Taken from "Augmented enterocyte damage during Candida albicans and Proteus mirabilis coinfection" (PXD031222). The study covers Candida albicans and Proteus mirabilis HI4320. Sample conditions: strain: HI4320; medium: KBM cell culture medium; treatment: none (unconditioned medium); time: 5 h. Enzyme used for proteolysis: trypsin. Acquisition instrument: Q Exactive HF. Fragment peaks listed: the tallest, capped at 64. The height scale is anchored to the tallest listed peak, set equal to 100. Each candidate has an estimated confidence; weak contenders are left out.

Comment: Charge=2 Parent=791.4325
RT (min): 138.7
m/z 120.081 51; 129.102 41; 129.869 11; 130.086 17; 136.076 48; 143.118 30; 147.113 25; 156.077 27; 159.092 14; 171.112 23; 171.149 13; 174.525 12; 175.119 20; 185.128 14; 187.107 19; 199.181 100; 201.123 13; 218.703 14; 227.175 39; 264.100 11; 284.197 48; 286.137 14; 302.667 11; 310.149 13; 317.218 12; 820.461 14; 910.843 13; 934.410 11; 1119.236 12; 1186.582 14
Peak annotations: y1 +K = 147.11, y3 +VA = 317.22, y8 = 820.46, b2 +II = 227.18, b3 +G = 284.20, y1-H2O = 129.10, y1-NH3 = 130.09, y2-NH3 = 201.12, a2 = 199.18, internal-IG-CO = 143.12, internal-IG = 171.11, Y immonium = 136.08
Putative peptide: IIGIDYSTGMLTVAK
Estimated confidence: probable
Other contenders: n/a
Precursor mass error: +1.3 ppm
Bonds covered: 5 of 14
Neutral mass: 1580.850 Da
Residues the ladder does not order: I4-S7, T8-T12, V13-A14